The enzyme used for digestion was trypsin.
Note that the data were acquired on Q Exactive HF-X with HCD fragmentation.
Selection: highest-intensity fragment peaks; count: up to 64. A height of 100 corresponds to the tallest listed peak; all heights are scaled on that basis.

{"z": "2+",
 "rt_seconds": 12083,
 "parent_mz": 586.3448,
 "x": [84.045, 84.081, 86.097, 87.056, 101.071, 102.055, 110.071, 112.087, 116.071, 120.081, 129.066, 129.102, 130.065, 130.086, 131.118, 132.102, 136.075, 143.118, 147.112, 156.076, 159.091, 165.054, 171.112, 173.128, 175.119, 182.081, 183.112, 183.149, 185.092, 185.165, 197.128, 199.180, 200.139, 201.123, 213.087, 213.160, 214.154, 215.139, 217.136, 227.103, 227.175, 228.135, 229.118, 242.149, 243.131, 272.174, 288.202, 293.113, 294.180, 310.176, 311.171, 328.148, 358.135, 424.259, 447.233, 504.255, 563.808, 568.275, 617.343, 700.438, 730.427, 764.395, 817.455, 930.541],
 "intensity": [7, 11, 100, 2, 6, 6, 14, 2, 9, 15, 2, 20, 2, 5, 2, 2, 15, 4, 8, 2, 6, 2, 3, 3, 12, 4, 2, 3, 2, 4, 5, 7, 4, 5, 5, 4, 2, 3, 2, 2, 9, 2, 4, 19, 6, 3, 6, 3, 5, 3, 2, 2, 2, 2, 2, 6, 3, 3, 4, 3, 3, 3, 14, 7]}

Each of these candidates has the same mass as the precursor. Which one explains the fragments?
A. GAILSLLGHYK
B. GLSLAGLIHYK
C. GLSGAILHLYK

It's A: GAILSLLGHYK. Matched b and y ions per candidate: 10 for A, 5 for B and 3 for C.

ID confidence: 99%
Fragment assignments: 147.112 = y1 | 310.176 = y2 | 447.233 = y3 | 504.255 = y4 | 617.343 = y5 | 730.427 = y6 | 817.455 = y7 | 930.541 = y8 | 129.066 = b2 | 242.149 = b3 | 129.102 = y1-H2O | 130.086 = y1-NH3 | 424.259 = b5-H2O | 101.071 = a2 | 214.154 = a3 | 143.118 = internal LG-CO | 171.112 = internal LG | 173.128 = internal LS-CO | 183.112 = internal LS-H2O | 199.180 = internal IL-CO | 201.123 = internal LS | 227.175 = internal IL | 84.081 = K-NH3 immonium | 86.097 = L/I immonium | 110.071 = H immonium | 136.075 = Y immonium